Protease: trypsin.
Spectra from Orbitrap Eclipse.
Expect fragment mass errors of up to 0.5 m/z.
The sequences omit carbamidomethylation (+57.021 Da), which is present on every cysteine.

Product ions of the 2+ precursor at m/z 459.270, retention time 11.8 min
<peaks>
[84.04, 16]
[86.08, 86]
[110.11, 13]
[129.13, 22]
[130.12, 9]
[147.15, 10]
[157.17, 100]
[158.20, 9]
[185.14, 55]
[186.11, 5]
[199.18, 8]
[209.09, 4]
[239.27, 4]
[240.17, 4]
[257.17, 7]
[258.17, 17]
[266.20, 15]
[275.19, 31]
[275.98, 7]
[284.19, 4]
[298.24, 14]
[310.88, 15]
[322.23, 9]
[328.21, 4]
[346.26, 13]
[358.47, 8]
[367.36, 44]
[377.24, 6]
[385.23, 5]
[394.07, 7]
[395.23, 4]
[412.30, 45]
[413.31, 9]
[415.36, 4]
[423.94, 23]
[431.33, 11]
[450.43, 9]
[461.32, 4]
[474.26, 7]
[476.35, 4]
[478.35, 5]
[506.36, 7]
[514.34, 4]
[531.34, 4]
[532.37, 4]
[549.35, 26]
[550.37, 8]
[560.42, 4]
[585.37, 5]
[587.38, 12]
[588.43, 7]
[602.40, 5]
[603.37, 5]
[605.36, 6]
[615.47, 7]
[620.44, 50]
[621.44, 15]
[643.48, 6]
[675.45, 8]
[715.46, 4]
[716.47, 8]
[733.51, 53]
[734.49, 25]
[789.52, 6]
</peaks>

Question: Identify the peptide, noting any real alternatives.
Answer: ALLAHHQK
Confidence in the match: 99%
Close rivals: n/a

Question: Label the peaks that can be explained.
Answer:
157.17 a(2)
86.08 imm. L/I
185.14 b(2)
733.51 y(6)
620.44 y(5)
412.30 y(3)
367.36 y(6)++
275.19 y(2)
549.35 y(4)
734.49 y(6) iso1
423.94 y(7)++
129.13 y(1)-H2O
258.17 y(2)-NH3
621.44 y(5) iso1
310.88 y(5)++
298.24 b(3)
110.11 imm. H
147.15 y(1)
450.43 p-H2O++
413.31 y(3) iso1
322.23 b(6)++
716.47 y(6)-NH3
550.37 y(4) iso1
257.17 y(2)-H2O
506.36 b(5)
643.48 b(6)
602.40 y(5)-H2O
478.35 a(5)
715.46 y(6)-H2O
531.34 y(4)-H2O

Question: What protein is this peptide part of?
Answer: poly(ADP-ribose) glycohydrolase (TGME49_280380, A0A125YTH0), residues 175 to 182.

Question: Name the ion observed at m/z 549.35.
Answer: Ion: y(4). m/z: 549.35. Corresponds to the last 4 residues (HHQK), charge 1+.